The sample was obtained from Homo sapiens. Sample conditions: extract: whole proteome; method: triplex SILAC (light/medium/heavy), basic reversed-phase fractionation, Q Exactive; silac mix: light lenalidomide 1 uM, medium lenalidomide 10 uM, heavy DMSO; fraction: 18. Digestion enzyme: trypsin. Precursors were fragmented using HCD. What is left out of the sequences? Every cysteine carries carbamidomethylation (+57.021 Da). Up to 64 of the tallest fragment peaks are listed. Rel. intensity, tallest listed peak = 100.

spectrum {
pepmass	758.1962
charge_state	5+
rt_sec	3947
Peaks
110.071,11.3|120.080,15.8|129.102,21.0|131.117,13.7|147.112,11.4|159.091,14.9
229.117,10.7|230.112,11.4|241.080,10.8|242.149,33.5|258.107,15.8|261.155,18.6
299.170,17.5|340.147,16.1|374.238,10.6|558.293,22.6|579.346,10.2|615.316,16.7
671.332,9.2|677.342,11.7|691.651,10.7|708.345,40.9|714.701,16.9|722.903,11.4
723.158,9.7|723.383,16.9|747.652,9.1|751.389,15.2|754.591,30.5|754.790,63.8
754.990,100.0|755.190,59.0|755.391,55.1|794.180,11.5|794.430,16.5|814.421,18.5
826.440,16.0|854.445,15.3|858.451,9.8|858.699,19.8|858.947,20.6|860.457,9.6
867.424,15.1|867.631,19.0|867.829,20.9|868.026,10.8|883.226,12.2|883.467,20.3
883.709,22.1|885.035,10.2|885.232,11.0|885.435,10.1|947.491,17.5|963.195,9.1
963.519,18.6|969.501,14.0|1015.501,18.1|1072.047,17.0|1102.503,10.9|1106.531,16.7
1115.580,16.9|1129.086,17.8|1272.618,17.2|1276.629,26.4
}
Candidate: QEVEEWVASGNKRPHLSVILVGENPASHSYVLNK (confidence 90%)
Chemical formula: C168H264N48O52 | Theoretical neutral mass: 3785.9489 Da | Matched intensity: 51% | Bonds covered: 10 of 33 | Protein match: Bifunctional methylenetetrahydrofolate dehydrogenase/cyclohydrolase, mitochondrial (MTHFD2, P13995) | Protein positions: 55-88 | Observed mass: 3785.945 Da
Matched peaks: 754.990: precursor-NH3^5 13C, 754.790: precursor-NH3^5, 755.190: precursor-NH3^5 13C2, 755.391: precursor-NH3^5 13C3, 708.345: y13++, 754.591: precursor-H2O^5, 558.293: y10++, 129.102: y1-H2O, 261.155: y2, 814.421: y15++, 1015.501: b18-NH3++, 947.491: y8, 1072.047: b19-NH3++, 1115.580: y10, 615.316: y11++, 340.147: b3-NH3, 258.107: b2, 159.091: Imm-W, 147.112: y1, 230.112: a2, 110.071: Imm-H, 241.080: b2-NH3, 374.238: y3, 860.457: y7